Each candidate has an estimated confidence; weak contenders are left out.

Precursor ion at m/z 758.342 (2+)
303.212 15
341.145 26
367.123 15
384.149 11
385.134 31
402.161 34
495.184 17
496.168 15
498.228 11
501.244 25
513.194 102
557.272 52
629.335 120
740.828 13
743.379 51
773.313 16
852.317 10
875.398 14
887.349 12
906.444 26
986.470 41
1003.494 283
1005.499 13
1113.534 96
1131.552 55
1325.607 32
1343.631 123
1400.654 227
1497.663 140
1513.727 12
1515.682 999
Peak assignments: 303.212 y2 +RK, 629.335 y5 +PND, 743.379 y6 +N, 906.444 y7 +Y, 1003.494 y8 +P, 1131.552 y9 +Q, 1343.631 y11 +PD, 1400.654 y12 +G, 385.134 b4, 513.194 b5 +Q, 773.313 b7 +PY, 887.349 b8 +N, 986.470 y8-NH3, 1113.534 y9-H2O, 557.272 y9-H2O^2, 367.123 b4-H2O, 495.184 b5-H2O, 496.168 b5-NH3, 1515.682 precursor, 341.145 int. PDQ
ID: DGPDQPYNPNDRK, probability 0.99
Elemental formula: C63H94N20O24 | Calculated monoisotopic mass: 1514.6750 Da | Explained intensity: 88% | Residues the ladder does not order: P3-D4, P9-D11, R12-K13

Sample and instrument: Protease used: trypsin. Note that the instrument was timsTOF Pro.